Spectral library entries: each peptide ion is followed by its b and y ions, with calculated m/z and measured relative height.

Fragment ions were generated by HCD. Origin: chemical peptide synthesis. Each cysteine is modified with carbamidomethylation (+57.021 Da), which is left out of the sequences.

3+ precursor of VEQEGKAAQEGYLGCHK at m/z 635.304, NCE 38
moz 147.113 | abundance 13 | annotation y(1)
moz 229.118 | abundance 64 | annotation b(2)
moz 251.116 | abundance 1 | annotation y(4)++
moz 284.172 | abundance 62 | annotation y(2)
moz 307.658 | abundance 10 | annotation y(5)++
moz 336.172 | abundance 3 | annotation b(6)++
moz 357.177 | abundance 14 | annotation b(3)
moz 389.189 | abundance 3 | annotation y(6)++
moz 407.209 | abundance 3 | annotation b(8)++
moz 417.700 | abundance 4 | annotation y(7)++
moz 444.202 | abundance 24 | annotation y(3)
moz 486.219 | abundance 11 | annotation b(4)
moz 501.224 | abundance 100 | annotation y(4)
moz 543.241 | abundance 2 | annotation b(5)
moz 614.308 | abundance 65 | annotation y(5)
moz 617.288 | abundance 5 | annotation y(11)++
moz 671.336 | abundance 1 | annotation b(6)
moz 681.335 | abundance 6 | annotation y(12)++
moz 702.344 | abundance 1 | annotation b(13)++
moz 709.846 | abundance 14 | annotation y(13)++
moz 742.373 | abundance 7 | annotation b(7)
moz 774.367 | abundance 8 | annotation y(14)++
moz 777.371 | abundance 21 | annotation y(6)
moz 813.410 | abundance 5 | annotation b(8)
moz 834.393 | abundance 61 | annotation y(7)
moz 838.396 | abundance 2 | annotation y(15)++
moz 902.918 | abundance 3 | annotation y(16)++
moz 941.469 | abundance 2 | annotation b(9)
moz 963.435 | abundance 31 | annotation y(8)
moz 1091.494 | abundance 10 | annotation y(9)
moz 1162.531 | abundance 25 | annotation y(10)
moz 1233.568 | abundance 24 | annotation y(11)
moz 1418.685 | abundance 3 | annotation y(13)

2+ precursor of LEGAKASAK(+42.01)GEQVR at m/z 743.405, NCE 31
moz 175.119 | abundance 8 | annotation y(1)
moz 243.134 | abundance 10 | annotation b(2)
moz 300.155 | abundance 34 | annotation b(3)
moz 329.182 | abundance 17 | annotation b(7)++
moz 371.193 | abundance 12 | annotation b(4)
moz 402.246 | abundance 4 | annotation y(3)
moz 499.287 | abundance 8 | annotation b(5)
moz 558.312 | abundance 22 | annotation y(10)++
moz 570.325 | abundance 14 | annotation b(6)
moz 588.310 | abundance 20 | annotation y(5)
moz 593.831 | abundance 3 | annotation y(11)++
moz 622.341 | abundance 50 | annotation y(12)++
moz 657.357 | abundance 3 | annotation b(7)
moz 686.863 | abundance 14 | annotation y(13)++
moz 728.394 | abundance 2 | annotation b(8)
moz 758.416 | abundance 17 | annotation y(6)
moz 829.453 | abundance 22 | annotation y(7)
moz 898.499 | abundance 9 | annotation b(9)
moz 916.485 | abundance 74 | annotation y(8)
moz 987.522 | abundance 100 | annotation y(9)
moz 1115.617 | abundance 24 | annotation y(10)
moz 1186.654 | abundance 3 | annotation y(11)
moz 1243.675 | abundance 15 | annotation y(12)

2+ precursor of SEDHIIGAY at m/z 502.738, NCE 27
moz 182.081 | abundance 100 | annotation y(1)
moz 217.082 | abundance 2 | annotation b(2)
moz 253.118 | abundance 11 | annotation y(2)
moz 310.140 | abundance 5 | annotation y(3)
moz 376.682 | abundance 1 | annotation b(7)++
moz 412.201 | abundance 2 | annotation b(8)++
moz 423.224 | abundance 1 | annotation y(4)
moz 469.168 | abundance 16 | annotation b(4)
moz 582.252 | abundance 25 | annotation b(5)
moz 695.336 | abundance 17 | annotation b(6)
moz 752.357 | abundance 23 | annotation b(7)
moz 788.394 | abundance 2 | annotation y(7)
moz 823.394 | abundance 43 | annotation b(8)

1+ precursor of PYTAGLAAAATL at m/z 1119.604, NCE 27
moz 261.123 | abundance 8 | annotation b(2)
moz 362.171 | abundance 28 | annotation b(3)
moz 433.208 | abundance 23 | annotation b(4)
moz 446.261 | abundance 2 | annotation y(5)
moz 490.230 | abundance 24 | annotation b(5)
moz 517.298 | abundance 4 | annotation y(6)
moz 603.314 | abundance 66 | annotation b(6)
moz 674.351 | abundance 84 | annotation b(7)
moz 687.404 | abundance 4 | annotation y(8)
moz 745.388 | abundance 100 | annotation b(8)
moz 758.441 | abundance 3 | annotation y(9)
moz 816.425 | abundance 98 | annotation b(9)
moz 859.488 | abundance 13 | annotation y(10)
moz 887.462 | abundance 65 | annotation b(10)
moz 988.510 | abundance 24 | annotation b(11)

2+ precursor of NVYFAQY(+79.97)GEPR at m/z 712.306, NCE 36
moz 175.119 | abundance 14 | annotation y(1)
moz 214.119 | abundance 68 | annotation b(2)
moz 272.172 | abundance 100 | annotation y(2)
moz 377.182 | abundance 43 | annotation b(3)
moz 401.214 | abundance 3 | annotation y(3)
moz 415.166 | abundance 2 | annotation y(6)++
moz 450.684 | abundance 3 | annotation y(7)++
moz 458.236 | abundance 16 | annotation y(4)
moz 701.265 | abundance 29 | annotation y(5)
moz 829.324 | abundance 14 | annotation y(6)
moz 900.361 | abundance 97 | annotation y(7)
moz 1047.430 | abundance 72 | annotation y(8)
moz 1210.493 | abundance 64 | annotation y(9)